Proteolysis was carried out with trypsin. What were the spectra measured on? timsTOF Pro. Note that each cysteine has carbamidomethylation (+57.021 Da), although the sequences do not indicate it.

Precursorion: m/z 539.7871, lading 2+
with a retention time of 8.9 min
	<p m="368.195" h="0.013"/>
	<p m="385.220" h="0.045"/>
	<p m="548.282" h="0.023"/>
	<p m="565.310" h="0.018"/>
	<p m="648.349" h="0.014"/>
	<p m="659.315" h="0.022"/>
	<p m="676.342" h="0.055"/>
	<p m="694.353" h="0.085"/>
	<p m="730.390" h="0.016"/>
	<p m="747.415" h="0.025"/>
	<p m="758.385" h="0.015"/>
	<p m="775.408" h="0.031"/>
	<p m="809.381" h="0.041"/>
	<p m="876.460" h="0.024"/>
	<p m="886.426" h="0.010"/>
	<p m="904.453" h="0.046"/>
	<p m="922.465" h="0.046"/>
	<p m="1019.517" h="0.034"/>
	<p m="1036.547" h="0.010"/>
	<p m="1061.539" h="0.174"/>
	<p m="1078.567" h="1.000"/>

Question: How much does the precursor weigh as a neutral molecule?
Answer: 1077.560 Da, where the mass equals 2 times (m/z − 1.00728).

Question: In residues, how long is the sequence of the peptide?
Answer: A total of 8 residues.

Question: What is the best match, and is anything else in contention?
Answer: {"RLDYQVER": "99%"}

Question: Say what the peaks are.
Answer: y5 at 694.353 | y6 at 809.381 | y7 at 922.465 | b3 at 385.220 | b4 at 548.282 | b5 at 676.342 | b6 at 775.408 | b7 at 904.453 | b3-NH3 at 368.195 | b5-NH3 at 659.315 | b6-NH3 at 758.385 | a5 at 648.349 | a6 at 747.415 | a7 at 876.460 | precursor at 1078.567

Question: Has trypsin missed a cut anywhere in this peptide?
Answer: 1 left uncut: after R1.

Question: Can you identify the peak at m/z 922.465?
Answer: The signal at m/z 922.465 corresponds to y7, namely the last 7 residues (LDYQVER), charge 1+.